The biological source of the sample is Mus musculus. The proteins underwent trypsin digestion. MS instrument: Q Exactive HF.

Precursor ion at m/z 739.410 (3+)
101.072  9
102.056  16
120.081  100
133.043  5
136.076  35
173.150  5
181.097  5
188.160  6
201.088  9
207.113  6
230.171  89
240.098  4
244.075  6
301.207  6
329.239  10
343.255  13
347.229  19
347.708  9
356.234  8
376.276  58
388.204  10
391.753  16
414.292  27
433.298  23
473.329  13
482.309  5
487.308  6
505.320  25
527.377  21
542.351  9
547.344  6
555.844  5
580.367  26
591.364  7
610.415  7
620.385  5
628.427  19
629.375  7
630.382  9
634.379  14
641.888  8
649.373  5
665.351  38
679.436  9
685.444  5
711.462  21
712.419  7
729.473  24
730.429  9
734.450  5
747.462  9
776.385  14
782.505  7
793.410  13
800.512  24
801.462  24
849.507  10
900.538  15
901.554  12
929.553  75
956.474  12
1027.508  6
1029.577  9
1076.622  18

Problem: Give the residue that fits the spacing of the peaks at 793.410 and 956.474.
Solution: A difference of 163.064 is observed; it matches tyrosine (Y), residue mass 163.063.

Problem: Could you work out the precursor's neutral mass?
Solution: It is 2215.208 Da, since (m/z − 1.00728) × 3 gives that value.

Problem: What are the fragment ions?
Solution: {"120.081": "imm. F", "230.171": "whole tag", "929.553": "b7", "376.276": "y1", "665.351": "y3", "136.076": "imm. Y", "414.292": "b2", "505.320": "y2", "800.512": "b6", "729.473": "b5", "527.377": "b3", "711.462": "b5-H2O", "628.427": "b4", "1076.622": "b8", "102.056": "imm. E", "776.385": "y4-NH3", "343.255": "b1", "793.410": "y4", "901.554": "a7", "956.474": "y5", "388.204": "y4-H2O^2", "101.072": "imm. Q", "201.088": "int(AE)", "610.415": "b4-H2O", "782.505": "b6-H2O", "1027.508": "y6", "487.308": "y2-H2O", "133.043": "imm. C(cam)"}

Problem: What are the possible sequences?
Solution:
- (tmt)-LALTTAEFLAYQC(cam)EK(tmt) [very strong, 99%]
Probable co-eluting peptide: (tmt)-ALQSTAVEQFSM(ox)VFGK(tmt), 3+, precursor 739.74. Ions: y2 433.298, b3 542.351, y3 580.367, y4 679.436, b5 730.429, b7 900.538, b8 1029.577